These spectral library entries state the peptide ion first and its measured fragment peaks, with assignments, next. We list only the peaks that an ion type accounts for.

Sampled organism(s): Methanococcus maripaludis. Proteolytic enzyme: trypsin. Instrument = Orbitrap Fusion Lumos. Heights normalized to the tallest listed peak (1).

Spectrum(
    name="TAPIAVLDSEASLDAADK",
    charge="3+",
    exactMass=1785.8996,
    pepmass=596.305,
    masses=[790.393, 719.355, 632.319, 553.330, 519.240, 404.212, 333.175, 262.138, 173.091, 147.112, 145.096, 130.085, 129.101],
    heights=[0.767, 0.896, 0.310, 0.394, 1.000, 0.507, 0.565, 0.739, 0.267, 0.546, 0.531, 0.271, 0.459],
    ion=["y8", "y7", "y6", "b6", "y5", "y4", "y3", "y2", "b2", "y1", "a2", "y1-NH3", "y1-H2O"]
)
Probability correct: 0.99